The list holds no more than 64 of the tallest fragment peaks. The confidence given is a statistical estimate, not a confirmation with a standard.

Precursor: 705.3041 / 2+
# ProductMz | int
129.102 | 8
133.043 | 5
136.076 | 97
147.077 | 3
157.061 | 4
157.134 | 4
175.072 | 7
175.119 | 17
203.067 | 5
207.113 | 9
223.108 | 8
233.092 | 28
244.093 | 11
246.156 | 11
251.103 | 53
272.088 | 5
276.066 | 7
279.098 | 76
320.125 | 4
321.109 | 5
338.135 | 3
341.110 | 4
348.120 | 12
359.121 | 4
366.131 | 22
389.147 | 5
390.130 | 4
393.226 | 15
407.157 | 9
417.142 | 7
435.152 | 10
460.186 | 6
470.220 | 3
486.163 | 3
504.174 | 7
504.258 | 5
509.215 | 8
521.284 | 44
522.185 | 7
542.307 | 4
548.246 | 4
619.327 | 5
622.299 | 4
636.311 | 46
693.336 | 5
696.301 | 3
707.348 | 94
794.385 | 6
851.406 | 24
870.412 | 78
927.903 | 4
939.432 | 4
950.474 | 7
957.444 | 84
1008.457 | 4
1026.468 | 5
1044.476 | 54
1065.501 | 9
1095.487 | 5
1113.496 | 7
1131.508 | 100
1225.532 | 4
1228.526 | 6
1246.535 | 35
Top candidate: YDSSSYADQFAR (near certain)
Mods: none
Theoretical neutral mass: 1408.5895 Da
Mass error: +2.9 ppm
Bond coverage: 11 of 11
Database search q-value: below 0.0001
Peak annotations: imm Y = 136.076, int(SS-CO) = 147.077, int(SS-H2O) = 157.061, int(SS) = 175.072, y1 = 175.119, int(DS) = 203.067, int(DQ) = 244.093, y2 = 246.156, a2 = 251.103, b2 = 279.098, a3 = 338.135, b3-H2O = 348.120, b3 = 366.131, y3 = 393.226, b4-H2O = 435.152, y8-H2O^2+ = 470.220, y4-NH3 = 504.258, y4 = 521.284, b5-H2O = 522.185, y5 = 636.311, precursor-H2O^2+ = 696.301, y6 = 707.348, y7 = 870.412, y8-H2O = 939.432, y8 = 957.444, y9-H2O = 1026.468, y9 = 1044.476, y10-H2O = 1113.496, y10 = 1131.508, y11-H2O = 1228.526, y11 = 1246.535
Probably co-isolated: ALC[Carbamidomethyl]DVGTAISC[Carbamidomethyl]SR (2+, m/z 705.33): b4 = 460.186, y4 = 509.215, y5 = 622.299, y6 = 693.336, y7 = 794.385, y8 = 851.406, y9 = 950.474, y10 = 1065.501, y11 = 1225.532

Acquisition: The origin of the sample is Cricetulus griseus. Cells treated briefly with cycloheximide, pelleted, RIPA lysis with sonication, semi-automated SP3 tryptic digestion; nano-LC C18 (50 cm PepMap) 140 min gradient, Orbitrap Eclipse positive-mode DDA with HCD, Orbitrap MS2. The sample: strain: CHO-K1GS (non-antibody producing); material: cell pellet; medium: CD FortiCHO with 4 mM L-glutamine; treatment: cycloheximide before harvest; dose: 100 µg/ml for 5 min; time: 96 h (exponential phase). The proteins had been digested by trypsin. Measured on Orbitrap Eclipse (HCD).